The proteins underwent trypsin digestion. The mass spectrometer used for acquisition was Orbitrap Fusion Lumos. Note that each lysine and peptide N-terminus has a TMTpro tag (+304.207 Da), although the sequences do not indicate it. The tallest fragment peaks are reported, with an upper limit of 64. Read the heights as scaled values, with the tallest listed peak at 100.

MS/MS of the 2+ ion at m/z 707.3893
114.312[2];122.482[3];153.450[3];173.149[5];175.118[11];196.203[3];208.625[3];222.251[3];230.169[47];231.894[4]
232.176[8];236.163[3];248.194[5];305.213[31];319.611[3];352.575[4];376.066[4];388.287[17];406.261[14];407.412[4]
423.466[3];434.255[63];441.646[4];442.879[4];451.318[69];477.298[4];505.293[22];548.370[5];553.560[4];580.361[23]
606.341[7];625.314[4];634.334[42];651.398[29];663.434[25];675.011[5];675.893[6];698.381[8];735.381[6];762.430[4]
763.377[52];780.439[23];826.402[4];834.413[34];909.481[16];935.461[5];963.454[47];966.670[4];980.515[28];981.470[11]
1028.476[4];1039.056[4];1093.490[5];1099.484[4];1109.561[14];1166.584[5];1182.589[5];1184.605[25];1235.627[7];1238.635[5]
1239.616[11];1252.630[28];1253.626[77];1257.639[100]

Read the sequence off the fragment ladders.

A precursor at m/z 707.3893 with charge 2+ means a neutral mass of 1412.764 Da.

The y ions, taken from the C-terminus, build up from water plus a proton (19.018):
y1 451.318: +432.300 = K(+304.21)
y2 580.361: +129.043 = E
y3 651.398: +71.037 = A
y4 780.439: +129.041 = E
y5 909.481: +129.042 = E
y6 980.515: +71.034 = A
Beyond the last y ion, up to the whole peptide (MH+): 433.26 = E with the terminal +304.21

The b ions, taken from the N-terminus, build up from a proton (1.007):
b1 434.255: +433.248 = E with the terminal +304.21
b2 505.293: +71.038 = A
b3 634.334: +129.041 = E
b4 763.377: +129.043 = E
b5 834.413: +71.036 = A
b6 963.454: +129.041 = E
Step from the last b ion to MH+ less water: 432.31 = K(+304.21)

matched_peptide = EAEEAEK; calculated_mass = 1412.764 Da.

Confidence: almost certain, 99%
Ion assignments: y1 +K at 451.318; y2 +E at 580.361; y3 +A at 651.398; y4 +E at 780.439; y5 +E at 909.481; y6 +A at 980.515; b1 +E at 434.255; b2 +A at 505.293; b3 +E at 634.334; b4 +E at 763.377; b5 +A at 834.413; b6 +E at 963.454; y4-H2O at 762.430; a1 at 406.261; a2 at 477.298; a3 at 606.341; a4 at 735.381; a6 at 935.461; prec-H2O++ at 698.381; cleaved tag at 305.213